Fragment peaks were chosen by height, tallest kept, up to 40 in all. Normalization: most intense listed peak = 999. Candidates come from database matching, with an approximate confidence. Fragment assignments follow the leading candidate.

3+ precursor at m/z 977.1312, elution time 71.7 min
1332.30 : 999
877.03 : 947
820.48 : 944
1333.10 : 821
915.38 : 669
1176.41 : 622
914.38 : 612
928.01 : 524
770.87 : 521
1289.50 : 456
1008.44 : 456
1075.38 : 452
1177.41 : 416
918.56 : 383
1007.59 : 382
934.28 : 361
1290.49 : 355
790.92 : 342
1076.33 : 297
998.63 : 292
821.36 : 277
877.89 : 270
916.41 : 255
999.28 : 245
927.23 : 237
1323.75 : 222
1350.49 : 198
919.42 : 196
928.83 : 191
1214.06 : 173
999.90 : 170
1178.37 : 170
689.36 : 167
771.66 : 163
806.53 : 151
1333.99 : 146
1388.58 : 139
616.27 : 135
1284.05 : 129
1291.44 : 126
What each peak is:
616.27,y6
689.36,b12++
770.87,b13++
820.48,b14++
877.03,b15++
915.38,y9
916.41,y9 13C
927.23,b16++
934.28,y24+++
1007.59,b17++
1075.38,y10
1076.33,y10 13C
1176.41,y11
1177.41,y11 13C
1214.06,b21++
1289.50,y12
1290.49,y12 13C
1332.30,y23++
1388.58,y13
Sequences that fit:
- AGHPFMWNEHLGYVLTC[Carbamidomethyl]PSN[Deamidated]LGTGLR with an M+1 precursor (prob. 0.30)
- AGHPFMWN[Deamidated]EHLGYVLTC[Carbamidomethyl]PSN[Deamidated]LGTGLR (prob. 0.15)
The extra dalton could be deamidation or an isotope peak.

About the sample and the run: The proteins underwent trypsin digestion. Fragmentation was done with CID. Fragment masses are of low resolution, good to about 0.5 m/z.